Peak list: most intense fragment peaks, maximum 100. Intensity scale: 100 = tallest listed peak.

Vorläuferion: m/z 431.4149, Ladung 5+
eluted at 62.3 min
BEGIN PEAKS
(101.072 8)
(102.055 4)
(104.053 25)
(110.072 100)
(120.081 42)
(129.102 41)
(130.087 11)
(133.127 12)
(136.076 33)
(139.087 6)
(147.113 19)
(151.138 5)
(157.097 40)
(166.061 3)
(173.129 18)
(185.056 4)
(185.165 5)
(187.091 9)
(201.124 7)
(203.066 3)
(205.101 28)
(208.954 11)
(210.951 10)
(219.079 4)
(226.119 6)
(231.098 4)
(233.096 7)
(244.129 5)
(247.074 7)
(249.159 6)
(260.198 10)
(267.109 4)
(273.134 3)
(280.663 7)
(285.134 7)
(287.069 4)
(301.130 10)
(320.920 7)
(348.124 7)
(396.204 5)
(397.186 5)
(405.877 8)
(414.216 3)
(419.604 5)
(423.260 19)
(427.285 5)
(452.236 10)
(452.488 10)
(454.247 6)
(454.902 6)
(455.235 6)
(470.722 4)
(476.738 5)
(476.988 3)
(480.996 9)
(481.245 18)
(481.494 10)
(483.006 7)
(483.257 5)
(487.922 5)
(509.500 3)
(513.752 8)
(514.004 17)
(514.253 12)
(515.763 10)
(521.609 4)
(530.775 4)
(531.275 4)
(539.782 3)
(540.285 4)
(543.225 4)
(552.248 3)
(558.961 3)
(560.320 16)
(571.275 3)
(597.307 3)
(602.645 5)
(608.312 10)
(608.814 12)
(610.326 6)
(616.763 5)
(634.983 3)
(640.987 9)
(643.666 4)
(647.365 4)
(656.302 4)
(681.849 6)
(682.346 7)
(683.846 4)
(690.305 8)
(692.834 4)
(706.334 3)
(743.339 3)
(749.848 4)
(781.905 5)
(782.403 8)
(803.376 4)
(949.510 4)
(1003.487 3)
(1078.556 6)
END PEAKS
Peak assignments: 102.055 = immonium E; 104.053 = immonium M; 110.072 = immonium H; 120.081 = immonium F; 129.102 = y1-H2O; 130.087 = y1-NH3; 136.076 = immonium Y; 147.113 = y1; 173.129 = TV-CO internal; 201.124 = TV internal; 205.101 = a2; 219.079 = MD-CO internal; 233.096 = b2; 244.129 = DK internal; 247.074 = MD internal; 260.198 = y2; 267.109 = HE internal; 273.134 = HY-CO internal; 280.663 = y4^2; 285.134 = FH internal; 301.130 = HY internal; 348.124 = b3; 405.877 = y9^3; 414.216 = IHY internal; 423.260 = y3; 454.902 = y10^3; 455.235 = y10^3 isotope; 487.922 = y11^3; 521.609 = y12^3; 530.775 = y8-H2O^2; 531.275 = y8-NH3^2; 539.782 = y8^2; 540.285 = y8^2 isotope; 560.320 = y4; 602.645 = y14^3; 608.312 = y9^2; 608.814 = y9^2 isotope; 640.987 = y15^3; 681.849 = y10^2; 682.346 = y10^2 isotope; 781.905 = y12^2; 782.403 = y12^2 isotope; 949.510 = y7; 1078.556 = y8
Peptide call: TMDDKTVFHEEFIHYLK, 0.99
Mods: none; Monoisotopic mass: 2152.0299 Da; Mass error: +3.8 ppm; Share of listed intensity explained: 60%; Protein's organism: Homo sapiens; Measured neutral mass: 2152.038 Da

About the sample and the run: Source species: Homo sapiens. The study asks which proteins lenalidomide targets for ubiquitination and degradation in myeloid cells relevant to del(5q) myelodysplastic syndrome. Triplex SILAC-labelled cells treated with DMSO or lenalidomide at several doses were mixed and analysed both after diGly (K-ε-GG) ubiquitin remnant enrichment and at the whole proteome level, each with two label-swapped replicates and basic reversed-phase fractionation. The sample: extract: whole proteome; method: triplex SILAC (light/medium/heavy), basic reversed-phase fractionation, Q Exactive; silac mix: light DMSO, medium lenalidomide 1 uM, heavy lenalidomide 10 uM; fraction: 10. Digestion: trypsin. The method of fragmentation was HCD.